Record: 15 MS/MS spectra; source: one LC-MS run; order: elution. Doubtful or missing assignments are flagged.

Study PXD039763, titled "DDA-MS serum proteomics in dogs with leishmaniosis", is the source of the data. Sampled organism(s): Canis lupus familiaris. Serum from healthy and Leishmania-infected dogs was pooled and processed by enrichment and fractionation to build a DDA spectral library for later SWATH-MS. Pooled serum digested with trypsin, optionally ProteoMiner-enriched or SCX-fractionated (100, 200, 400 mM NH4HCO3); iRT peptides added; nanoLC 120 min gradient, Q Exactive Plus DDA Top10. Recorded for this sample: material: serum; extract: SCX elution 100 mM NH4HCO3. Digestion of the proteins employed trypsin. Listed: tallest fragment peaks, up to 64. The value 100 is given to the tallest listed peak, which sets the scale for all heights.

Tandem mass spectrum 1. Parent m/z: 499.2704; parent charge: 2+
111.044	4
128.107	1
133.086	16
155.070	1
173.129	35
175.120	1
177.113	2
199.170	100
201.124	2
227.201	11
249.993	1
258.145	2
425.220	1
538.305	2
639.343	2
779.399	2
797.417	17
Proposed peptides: {"SIGTTLSYR": "99%"}
Identified fragments:
| m/z | ion |
|---|---|
| 173.129 | a2 |
| 175.120 | y1 |
| 201.124 | b2 |
| 258.145 | b3 |
| 425.220 | y3 |
| 538.305 | y4 |
| 639.343 | y5 |
| 779.399 | y7-18 |
| 797.417 | y7 |

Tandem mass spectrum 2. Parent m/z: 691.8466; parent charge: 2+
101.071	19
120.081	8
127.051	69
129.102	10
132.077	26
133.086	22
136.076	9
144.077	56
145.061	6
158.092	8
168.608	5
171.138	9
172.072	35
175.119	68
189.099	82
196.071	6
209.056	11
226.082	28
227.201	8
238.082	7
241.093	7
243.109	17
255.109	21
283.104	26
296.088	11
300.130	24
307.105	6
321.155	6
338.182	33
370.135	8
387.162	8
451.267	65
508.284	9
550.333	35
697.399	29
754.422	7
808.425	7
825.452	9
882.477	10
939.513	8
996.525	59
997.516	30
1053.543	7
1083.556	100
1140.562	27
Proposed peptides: {"(cam)-NQSGNQFVLYR": "75%"}
Identified fragments:
| m/z | ion |
|---|---|
| 101.071 | imm Q |
| 120.081 | imm F |
| 127.051 | int(SG-18) |
| 136.076 | imm Y |
| 144.077 | a1 |
| 145.061 | int(SG) |
| 158.092 | y1-17 |
| 172.072 | b1 |
| 175.119 | y1 |
| 243.109 | int(NQ) |
| 283.104 | b2-17 |
| 300.130 | b2 |
| 321.155 | y2-17 |
| 338.182 | y2 |
| 370.135 | b3-17 |
| 387.162 | b3 |
| 451.267 | y3 |
| 550.333 | y4 |
| 697.399 | y5 |
| 939.513 | y7 |
| 996.525 | y8 |
| 1083.556 | y9 |

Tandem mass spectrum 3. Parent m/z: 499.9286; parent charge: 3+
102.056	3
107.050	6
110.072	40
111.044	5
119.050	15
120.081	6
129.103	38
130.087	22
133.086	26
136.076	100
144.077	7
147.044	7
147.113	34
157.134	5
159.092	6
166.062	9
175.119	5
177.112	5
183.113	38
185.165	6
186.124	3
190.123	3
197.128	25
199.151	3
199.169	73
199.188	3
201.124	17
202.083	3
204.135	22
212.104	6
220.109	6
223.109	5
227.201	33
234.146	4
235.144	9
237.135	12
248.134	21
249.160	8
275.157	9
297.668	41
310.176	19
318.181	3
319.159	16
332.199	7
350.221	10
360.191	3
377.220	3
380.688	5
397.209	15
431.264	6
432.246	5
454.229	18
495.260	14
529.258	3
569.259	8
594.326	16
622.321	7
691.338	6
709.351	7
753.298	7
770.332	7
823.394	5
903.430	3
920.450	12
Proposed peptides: {"EVLVHPNYNIN(deam)GK": "95%"}
Protein's organism: Canis lupus
Identified fragments:
| m/z | ion |
|---|---|
| 102.056 | a1 |
| 110.072 | imm H |
| 129.103 | y1-18 |
| 130.087 | y1-17 |
| 136.076 | imm Y |
| 147.113 | y1 |
| 186.124 | y2-18 |
| 201.124 | a2 |
| 204.135 | y2 |
| 319.159 | y3 |
| 350.221 | int(LVH) |
| 432.246 | y4 |
| 529.258 | y9^2 |
| 709.351 | y6 |
| 823.394 | y7 |
| 903.430 | y8-17 |
| 920.450 | y8 |

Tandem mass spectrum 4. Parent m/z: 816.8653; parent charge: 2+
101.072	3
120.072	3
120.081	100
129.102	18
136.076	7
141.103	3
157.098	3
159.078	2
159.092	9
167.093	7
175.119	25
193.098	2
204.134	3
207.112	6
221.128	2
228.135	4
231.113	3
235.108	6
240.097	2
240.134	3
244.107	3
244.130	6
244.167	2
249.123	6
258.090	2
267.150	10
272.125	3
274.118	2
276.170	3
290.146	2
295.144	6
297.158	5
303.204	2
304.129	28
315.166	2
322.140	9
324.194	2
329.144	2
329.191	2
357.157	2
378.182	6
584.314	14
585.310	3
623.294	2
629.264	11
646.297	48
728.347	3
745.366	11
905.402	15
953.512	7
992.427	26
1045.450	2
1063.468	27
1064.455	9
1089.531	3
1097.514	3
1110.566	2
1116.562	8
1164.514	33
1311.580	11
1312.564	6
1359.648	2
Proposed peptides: {"SSFFTASC(cam)VPC(cam)VDR": "99%"}
Identified fragments:
| m/z | ion |
|---|---|
| 120.081 | imm F |
| 159.078 | int(AS) |
| 175.119 | y1 |
| 207.112 | int(SF-28) |
| 221.128 | int(FT-28) |
| 231.113 | int(FT-18) |
| 235.108 | int(SF) |
| 249.123 | int(FT) |
| 258.090 | int(PC(cam)) |
| 267.150 | int(FF-28) |
| 290.146 | y2 |
| 295.144 | int(FF) |
| 304.129 | b3-18 |
| 322.140 | b3 |
| 357.157 | int(C(cam)VP) |
| 646.297 | y5 |
| 728.347 | y6-17 |
| 745.366 | y6 |
| 905.402 | y7 |
| 992.427 | y8 |
| 1045.450 | y9-18 |
| 1063.468 | y9 |
| 1164.514 | y10 |
| 1311.580 | y11 |

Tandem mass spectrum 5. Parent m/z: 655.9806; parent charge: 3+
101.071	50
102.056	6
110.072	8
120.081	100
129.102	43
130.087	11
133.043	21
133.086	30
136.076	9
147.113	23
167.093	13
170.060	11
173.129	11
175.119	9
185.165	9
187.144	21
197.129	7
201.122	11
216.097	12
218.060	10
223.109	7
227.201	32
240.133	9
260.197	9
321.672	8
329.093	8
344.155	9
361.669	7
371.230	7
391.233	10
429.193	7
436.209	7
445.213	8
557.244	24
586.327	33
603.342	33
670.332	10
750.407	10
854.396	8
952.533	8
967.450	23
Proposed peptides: {"(cam)-FSHQLNSQGC(cam)FSQQIK": "40%", "FSH(cam)QLNSQGC(cam)FSQQIK": "30%"}
Positional isomers that this scan does not fully resolve.
Identified fragments (top candidate):
| m/z | ion |
|---|---|
| 101.071 | imm Q |
| 110.072 | imm H |
| 120.081 | imm F |
| 129.102 | y1-18 |
| 130.087 | y1-17 |
| 133.043 | imm C(cam) |
| 147.113 | y1 |
| 216.097 | int(SQ) |
| 218.060 | int(GC(cam)) |
| 260.197 | y2 |
| 344.155 | int(SQQ) |
| 371.230 | y3-17 |
| 429.193 | b3 |
| 436.209 | b7^2 |
| 557.244 | b4 |
| 586.327 | y5-17 |
| 603.342 | y5 |
| 670.332 | b5 |
| 750.407 | y6 |
| 854.396 | b7-17 |
| 967.450 | y8 |

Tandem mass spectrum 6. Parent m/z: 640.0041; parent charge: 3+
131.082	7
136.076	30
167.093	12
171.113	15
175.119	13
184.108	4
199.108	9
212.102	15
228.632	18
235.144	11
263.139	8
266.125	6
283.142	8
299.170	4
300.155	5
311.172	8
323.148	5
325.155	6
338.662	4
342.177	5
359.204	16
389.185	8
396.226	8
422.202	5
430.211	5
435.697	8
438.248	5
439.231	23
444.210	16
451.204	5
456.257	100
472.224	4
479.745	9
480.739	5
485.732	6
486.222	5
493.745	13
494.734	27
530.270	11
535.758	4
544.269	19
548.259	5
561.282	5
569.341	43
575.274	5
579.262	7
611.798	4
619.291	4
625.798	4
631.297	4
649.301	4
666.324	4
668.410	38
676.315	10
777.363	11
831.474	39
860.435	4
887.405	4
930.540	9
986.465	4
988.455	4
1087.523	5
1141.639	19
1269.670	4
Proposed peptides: {"TPGQAH(cam)QPNVYVLPPSR": "70%"}
Identified fragments:
| m/z | ion |
|---|---|
| 136.076 | imm Y |
| 171.113 | a2 |
| 175.119 | y1 |
| 184.108 | int(PN-28) |
| 199.108 | b2 |
| 212.102 | int(PN) |
| 228.632 | y4^2 |
| 235.144 | int(VY-28) |
| 263.139 | int(VY) |
| 266.125 | int(AH(cam)) |
| 283.142 | int(PGQ) |
| 311.172 | int(PNV) |
| 323.148 | int(H(cam)Q) |
| 325.155 | b6^2 |
| 342.177 | y3-17 |
| 359.204 | y3 |
| 389.185 | b7^2 |
| 438.248 | y4-18 |
| 439.231 | y4-17 |
| 451.204 | int(GQAH(cam)) |
| 456.257 | y4 |
| 485.732 | b9-18^2 |
| 486.222 | b9-17^2 |
| 494.734 | b9^2 |
| 535.758 | b10-17^2 |
| 544.269 | b10^2 |
| 548.259 | int(PGQAH(cam)) |
| 569.341 | y5 |
| 625.798 | b11^2 |
| 631.297 | b6-18 |
| 649.301 | b6 |
| 666.324 | b12-18^2 |
| 668.410 | y6 |
| 676.315 | int(PGQAH(cam)Q) |
| 777.363 | b7 |
| 831.474 | y7 |
| 930.540 | y8 |
| 988.455 | b9 |
| 1087.523 | b10 |
| 1141.639 | y10 |

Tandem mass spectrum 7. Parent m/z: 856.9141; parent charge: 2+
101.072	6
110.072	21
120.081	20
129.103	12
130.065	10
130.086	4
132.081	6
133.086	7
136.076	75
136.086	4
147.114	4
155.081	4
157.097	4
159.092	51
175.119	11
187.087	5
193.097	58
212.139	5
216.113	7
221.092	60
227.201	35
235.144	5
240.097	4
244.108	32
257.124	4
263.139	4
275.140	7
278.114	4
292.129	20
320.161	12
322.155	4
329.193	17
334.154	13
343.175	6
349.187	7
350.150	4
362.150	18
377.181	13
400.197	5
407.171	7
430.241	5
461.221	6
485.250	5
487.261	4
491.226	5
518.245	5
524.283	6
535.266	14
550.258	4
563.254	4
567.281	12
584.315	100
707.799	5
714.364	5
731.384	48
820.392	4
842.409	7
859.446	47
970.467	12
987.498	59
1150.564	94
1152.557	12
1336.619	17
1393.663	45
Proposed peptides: {"GYVGWYQQFPGTGPR": "75%"}
Identified fragments:
| m/z | ion |
|---|---|
| 101.072 | imm Q |
| 120.081 | imm F |
| 129.103 | int(VG-28) |
| 136.076 | imm Y |
| 155.081 | int(PG) |
| 157.097 | int(VG) |
| 159.092 | imm W |
| 175.119 | y1 |
| 193.097 | a2 |
| 216.113 | int(GW-28) |
| 221.092 | b2 |
| 235.144 | int(YV-28) |
| 244.108 | int(GW) |
| 257.124 | int(QQ) |
| 263.139 | int(YV) |
| 292.129 | int(YQ) |
| 320.161 | b3 |
| 322.155 | int(WY-28) |
| 329.193 | y3 |
| 343.175 | int(VGW) |
| 349.187 | a4 |
| 350.150 | int(WY) |
| 377.181 | b4 |
| 407.171 | int(GWY) |
| 430.241 | y4 |
| 485.250 | y9-18^2 |
| 487.261 | y5 |
| 584.315 | y6 |
| 731.384 | y7 |
| 842.409 | y8-17 |
| 859.446 | y8 |
| 970.467 | y9-17 |
| 987.498 | y9 |
| 1150.564 | y10 |
| 1393.663 | y12 |

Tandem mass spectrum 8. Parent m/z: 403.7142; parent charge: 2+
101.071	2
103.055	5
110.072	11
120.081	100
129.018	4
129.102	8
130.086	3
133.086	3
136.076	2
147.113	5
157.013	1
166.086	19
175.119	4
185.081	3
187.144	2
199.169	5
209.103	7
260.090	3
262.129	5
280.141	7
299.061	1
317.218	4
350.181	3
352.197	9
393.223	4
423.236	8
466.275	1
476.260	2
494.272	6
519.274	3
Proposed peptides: {"TIHAAFF": "90%"}
Identified fragments:
| m/z | ion |
|---|---|
| 110.072 | imm H |
| 120.081 | imm F |
| 166.086 | y1 |
| 187.144 | a2 |
| 209.103 | int(HA) |
| 280.141 | int(HAA) |
| 352.197 | b3 |
| 393.223 | int(IHAA) |
| 423.236 | b4 |
| 466.275 | a5 |
| 476.260 | b5-18 |
| 494.272 | b5 |

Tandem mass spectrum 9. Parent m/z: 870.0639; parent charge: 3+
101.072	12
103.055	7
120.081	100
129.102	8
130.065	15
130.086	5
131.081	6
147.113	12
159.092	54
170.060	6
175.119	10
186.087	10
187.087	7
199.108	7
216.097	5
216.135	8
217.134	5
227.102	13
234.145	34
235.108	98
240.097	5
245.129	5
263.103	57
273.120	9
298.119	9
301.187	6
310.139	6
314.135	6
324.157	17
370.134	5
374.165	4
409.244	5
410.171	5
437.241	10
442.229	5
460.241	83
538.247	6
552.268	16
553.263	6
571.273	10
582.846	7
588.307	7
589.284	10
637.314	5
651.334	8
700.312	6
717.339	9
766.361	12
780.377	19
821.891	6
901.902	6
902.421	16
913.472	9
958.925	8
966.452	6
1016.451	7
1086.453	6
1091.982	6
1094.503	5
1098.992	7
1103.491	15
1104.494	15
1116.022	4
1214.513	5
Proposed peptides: {"DFFPPEIDVEWQSNGQQEPESK with an M+2 precursor": "90%"}
Identified fragments:
| m/z | ion |
|---|---|
| 101.072 | imm Q |
| 120.081 | imm F |
| 129.102 | y1-18 |
| 130.086 | y1-17 |
| 147.113 | y1 |
| 159.092 | imm W |
| 186.087 | int(GQ) |
| 199.108 | int(PE-28) |
| 216.097 | int(QS) |
| 216.135 | y2-18 |
| 217.134 | int(FP-28) |
| 227.102 | int(PE) |
| 234.145 | y2 |
| 235.108 | a2 |
| 245.129 | int(FP) |
| 263.103 | b2 |
| 314.135 | int(PES) |
| 324.157 | int(PPE) |
| 410.171 | b3 |
| 437.241 | int(PPEI) |
| 442.229 | y4-18 |
| 460.241 | y4 |
| 552.268 | int(PPEID) |
| 571.273 | y5-18 |
| 589.284 | y5 |
| 651.334 | int(PPEIDV) |
| 700.312 | y6-17 |
| 717.339 | y6 |
| 902.421 | y8 |
| 1016.451 | y9 |
| 1098.992 | y19^2 |
| 1103.491 | y10 |
| 1104.494 | y10 iso1 |
| 1214.513 | y11-17 |

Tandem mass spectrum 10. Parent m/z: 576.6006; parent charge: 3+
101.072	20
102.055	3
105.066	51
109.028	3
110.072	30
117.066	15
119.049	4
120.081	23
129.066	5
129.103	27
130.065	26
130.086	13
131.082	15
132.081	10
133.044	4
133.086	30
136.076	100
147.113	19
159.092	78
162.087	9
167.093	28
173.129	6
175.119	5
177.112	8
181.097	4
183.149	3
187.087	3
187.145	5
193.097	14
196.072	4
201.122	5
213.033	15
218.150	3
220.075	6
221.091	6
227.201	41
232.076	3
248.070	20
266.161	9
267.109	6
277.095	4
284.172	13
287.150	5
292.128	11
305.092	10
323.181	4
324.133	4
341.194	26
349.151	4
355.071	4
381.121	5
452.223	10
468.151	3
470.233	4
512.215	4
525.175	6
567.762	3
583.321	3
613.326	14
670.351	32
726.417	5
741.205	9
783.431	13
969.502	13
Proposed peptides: {"SC(cam)YGYQWLSIEH(cam)K": "50%", "SC(cam)YGYQWLSIE(cam)HK": "25%"}
Positional isomers that this scan does not fully resolve.
Identified fragments (top candidate):
| m/z | ion |
|---|---|
| 101.072 | imm Q |
| 102.055 | imm E |
| 110.072 | imm H |
| 129.103 | y1-18 |
| 130.086 | y1-17 |
| 133.044 | imm C(cam) |
| 136.076 | imm Y |
| 147.113 | y1 |
| 159.092 | imm W |
| 173.129 | int(LS-28) |
| 193.097 | int(YG-28) |
| 201.122 | int(LS) |
| 220.075 | a2 |
| 221.091 | int(YG) |
| 248.070 | b2 |
| 292.128 | int(YQ) |
| 323.181 | y2-18 |
| 324.133 | int(EH(cam)) |
| 341.194 | y2 |
| 349.151 | int(GYQ) |
| 381.121 | int(C(cam)YG) |
| 452.223 | y3-18 |
| 468.151 | b4 |
| 470.233 | y3 |
| 512.215 | int(YGYQ) |
| 583.321 | y4 |
| 670.351 | y5 |
| 783.431 | y6 |
| 969.502 | y7 |

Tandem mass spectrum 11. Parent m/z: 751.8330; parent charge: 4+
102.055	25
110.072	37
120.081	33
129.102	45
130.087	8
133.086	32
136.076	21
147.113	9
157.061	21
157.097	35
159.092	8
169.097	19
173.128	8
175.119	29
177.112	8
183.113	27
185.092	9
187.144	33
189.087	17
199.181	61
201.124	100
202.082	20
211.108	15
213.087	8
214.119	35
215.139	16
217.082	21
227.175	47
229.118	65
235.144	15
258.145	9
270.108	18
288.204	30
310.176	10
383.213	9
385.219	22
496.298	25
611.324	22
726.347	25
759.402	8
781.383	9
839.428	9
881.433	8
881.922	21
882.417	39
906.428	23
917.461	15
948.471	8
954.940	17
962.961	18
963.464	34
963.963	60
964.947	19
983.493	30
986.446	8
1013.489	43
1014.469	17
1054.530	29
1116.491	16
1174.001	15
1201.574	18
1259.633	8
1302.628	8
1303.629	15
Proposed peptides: {"EVVNSEDGSDC(cam)GDLSHTFAGSLDDLHAR with an M+1 precursor": "90%"}
Protein's organism: Canis lupus
Identified fragments:
| m/z | ion |
|---|---|
| 102.055 | a1 |
| 110.072 | imm H |
| 120.081 | imm F |
| 175.119 | y1 |
| 201.124 | a2 |
| 211.108 | b2-18 |
| 229.118 | b2 |
| 258.145 | int(GSL) |
| 310.176 | b3-18 |
| 383.213 | y3 |
| 496.298 | y4 |
| 611.324 | y5 |
| 726.347 | y6 |
| 839.428 | y7 |
| 906.428 | y17^2 |
| 983.493 | y9 |
| 986.446 | y18^2 |
| 1054.530 | y10 |
| 1201.574 | y11 |
| 1302.628 | y12 |
| 1303.629 | y12 iso1 |

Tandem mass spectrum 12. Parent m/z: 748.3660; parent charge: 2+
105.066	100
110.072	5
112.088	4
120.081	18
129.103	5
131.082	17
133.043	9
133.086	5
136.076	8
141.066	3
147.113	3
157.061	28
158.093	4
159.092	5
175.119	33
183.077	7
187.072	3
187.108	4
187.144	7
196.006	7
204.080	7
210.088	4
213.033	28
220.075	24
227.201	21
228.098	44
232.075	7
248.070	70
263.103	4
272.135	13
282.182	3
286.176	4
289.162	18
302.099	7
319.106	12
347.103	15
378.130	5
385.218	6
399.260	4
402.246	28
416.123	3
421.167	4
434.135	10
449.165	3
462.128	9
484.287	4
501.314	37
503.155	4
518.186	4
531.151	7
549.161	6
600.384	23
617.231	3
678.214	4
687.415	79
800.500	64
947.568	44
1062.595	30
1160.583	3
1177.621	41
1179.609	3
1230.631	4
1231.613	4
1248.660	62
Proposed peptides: {"SC(cam)ADDFLSVVLNR": "99%"}
Protein's organism: Canis lupus
Identified fragments:
| m/z | ion |
|---|---|
| 112.088 | imm R-17 |
| 120.081 | imm F |
| 133.043 | imm C(cam) |
| 158.093 | y1-17 |
| 175.119 | y1 |
| 187.072 | int(AD) |
| 187.108 | int(SV) |
| 204.080 | int(C(cam)A-28) |
| 220.075 | a2 |
| 232.075 | int(C(cam)A) |
| 248.070 | b2 |
| 263.103 | int(DF) |
| 272.135 | y2-17 |
| 286.176 | int(SVV) |
| 289.162 | y2 |
| 302.099 | int(ADD) |
| 319.106 | b3 |
| 347.103 | int(C(cam)AD) |
| 378.130 | int(DDF) |
| 385.218 | y3-17 |
| 399.260 | int(LSVV) |
| 402.246 | y3 |
| 416.123 | b4-18 |
| 434.135 | b4 |
| 449.165 | int(ADDF) |
| 462.128 | int(C(cam)ADD) |
| 484.287 | y4-17 |
| 501.314 | y4 |
| 531.151 | b5-18 |
| 549.161 | b5 |
| 600.384 | y5 |
| 678.214 | b6-18 |
| 687.415 | y6 |
| 800.500 | y7 |
| 947.568 | y8 |
| 1062.595 | y9 |
| 1177.621 | y10 |
| 1248.660 | y11 |

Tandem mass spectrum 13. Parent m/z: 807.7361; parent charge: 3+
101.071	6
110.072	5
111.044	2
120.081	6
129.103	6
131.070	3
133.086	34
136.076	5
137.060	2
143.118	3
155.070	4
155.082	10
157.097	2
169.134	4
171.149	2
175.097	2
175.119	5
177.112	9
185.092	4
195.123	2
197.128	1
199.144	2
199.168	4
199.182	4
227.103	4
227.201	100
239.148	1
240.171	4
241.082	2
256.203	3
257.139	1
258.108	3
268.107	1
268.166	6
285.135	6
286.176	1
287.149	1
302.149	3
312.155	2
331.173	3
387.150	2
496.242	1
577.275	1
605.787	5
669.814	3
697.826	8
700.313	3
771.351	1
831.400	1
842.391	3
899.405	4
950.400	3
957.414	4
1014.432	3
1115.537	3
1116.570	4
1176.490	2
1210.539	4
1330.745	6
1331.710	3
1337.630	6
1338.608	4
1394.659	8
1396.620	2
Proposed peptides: not identified

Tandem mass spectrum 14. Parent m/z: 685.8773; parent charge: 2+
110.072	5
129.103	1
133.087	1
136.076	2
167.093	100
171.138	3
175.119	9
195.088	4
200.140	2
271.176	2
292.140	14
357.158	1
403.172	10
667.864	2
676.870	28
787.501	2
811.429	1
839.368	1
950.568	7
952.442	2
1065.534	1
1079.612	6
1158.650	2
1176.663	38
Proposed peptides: {"H(cam)PEYSVSLLLR": "70%", "(cam)-HPEYSVSLLLR": "15%"}
Positional isomers that this scan does not fully resolve.
Protein's organism: Canis lupus
Identified fragments (top candidate):
| m/z | ion |
|---|---|
| 110.072 | imm H |
| 136.076 | imm Y |
| 167.093 | a1 |
| 175.119 | y1 |
| 271.176 | y2-17 |
| 292.140 | b2 |
| 403.172 | b3-18 |
| 676.870 | p-18^2 |
| 787.501 | y7 |
| 839.368 | b7-18 |
| 950.568 | y8 |
| 1065.534 | b9-18 |
| 1079.612 | y9 |
| 1158.650 | y10-18 |
| 1176.663 | y10 |

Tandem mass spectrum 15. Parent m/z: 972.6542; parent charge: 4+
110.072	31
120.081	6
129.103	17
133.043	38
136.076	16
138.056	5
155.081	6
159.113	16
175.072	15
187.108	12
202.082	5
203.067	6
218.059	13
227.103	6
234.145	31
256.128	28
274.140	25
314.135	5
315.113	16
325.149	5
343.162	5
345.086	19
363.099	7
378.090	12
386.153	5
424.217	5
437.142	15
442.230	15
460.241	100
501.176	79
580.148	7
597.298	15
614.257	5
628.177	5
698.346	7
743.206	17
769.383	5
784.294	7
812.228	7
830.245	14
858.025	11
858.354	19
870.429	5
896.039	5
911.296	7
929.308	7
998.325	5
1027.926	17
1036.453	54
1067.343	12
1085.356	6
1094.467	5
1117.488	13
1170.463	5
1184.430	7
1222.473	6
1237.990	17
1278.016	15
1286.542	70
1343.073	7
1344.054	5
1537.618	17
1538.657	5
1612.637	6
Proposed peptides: {"DSC(cam)GC(cam)YSVSSVLPGC(cam)ADPWNHGDTFSC(cam)TATHPESK with an M+1 precursor": "99%"}
Identified fragments:
| m/z | ion |
|---|---|
| 110.072 | imm H |
| 120.081 | imm F |
| 129.103 | y1-18 |
| 133.043 | imm C(cam) |
| 136.076 | imm Y |
| 155.081 | int(PG) |
| 159.113 | int(SV-28) |
| 175.072 | a2 |
| 187.108 | int(SV) |
| 203.067 | b2 |
| 218.059 | int(C(cam)G) |
| 227.103 | int(PE) |
| 234.145 | y2 |
| 256.128 | int(SVS-18) |
| 274.140 | int(SVS) |
| 314.135 | int(PES) |
| 315.113 | int(PGC(cam)) |
| 345.086 | b3-18 |
| 363.099 | b3 |
| 378.090 | int(C(cam)GC(cam)) |
| 442.230 | y4-18 |
| 460.241 | y4 |
| 501.176 | int(PGC(cam)AD) |
| 580.148 | b5 |
| 597.298 | y5 |
| 698.346 | y6 |
| 743.206 | b6 |
| 769.383 | y7 |
| 812.228 | b7-18 |
| 830.245 | b7 |
| 858.025 | y23^3 |
| 858.354 | y23^3 iso1 |
| 870.429 | y8 |
| 911.296 | b8-18 |
| 929.308 | b8 |
| 998.325 | b9-18 |
| 1027.926 | y18-17^2 |
| 1036.453 | y18^2 |
| 1085.356 | b10-18 |
| 1117.488 | y10 |
| 1184.430 | b11-18 |
| 1237.990 | y22^2 |
| 1278.016 | y23-17^2 |
| 1286.542 | y23^2 |
| 1343.073 | y24^2 |